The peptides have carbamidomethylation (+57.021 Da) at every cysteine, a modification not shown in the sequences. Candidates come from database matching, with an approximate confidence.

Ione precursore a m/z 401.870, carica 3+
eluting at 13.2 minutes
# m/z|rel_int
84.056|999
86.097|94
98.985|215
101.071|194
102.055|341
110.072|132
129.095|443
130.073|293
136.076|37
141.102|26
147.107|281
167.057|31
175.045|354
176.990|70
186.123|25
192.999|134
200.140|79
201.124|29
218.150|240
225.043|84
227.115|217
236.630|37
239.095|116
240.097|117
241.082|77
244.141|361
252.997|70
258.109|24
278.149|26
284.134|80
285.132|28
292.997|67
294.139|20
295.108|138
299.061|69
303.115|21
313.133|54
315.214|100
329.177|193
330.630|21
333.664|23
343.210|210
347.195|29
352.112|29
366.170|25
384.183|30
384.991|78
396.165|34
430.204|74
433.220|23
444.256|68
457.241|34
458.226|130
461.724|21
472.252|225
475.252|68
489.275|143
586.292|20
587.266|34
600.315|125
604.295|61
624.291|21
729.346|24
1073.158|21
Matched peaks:
y(2)+ +AK: 218.150
y(3)+ +E: 347.195
y(4)+ +Q: 475.252
y(5)+ +E: 604.295
b(2)+ +SR: 244.141
b(3)+ +V: 343.210
b(4)+ +E: 472.252
b(4)++: 236.630
b(5)+ +Q: 600.315
y(2)-H2O+: 200.140
y(2)-NH3+: 201.124
y(4)-H2O+: 457.241
y(4)-NH3+: 458.226
y(5)-NH3+: 587.266
y(5)-NH3++: 294.139
b(2)-NH3+: 227.115
a(3)+: 315.214
a(4)+: 444.256
imm(Q): 101.071
imm(E): 102.055
ID: SRVEQEQEAK, probability 99%
Calculated mass: 1202.5891 Da; From protein: Ran-binding protein 3 (RANBP3, Q9H6Z4); Species: Homo sapiens

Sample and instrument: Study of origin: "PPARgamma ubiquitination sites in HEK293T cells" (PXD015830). Source species: Homo sapiens. Conditions of this sample: strain: HEK293T. Digestion was done with trypsin. Spectra were acquired on Q Exactive.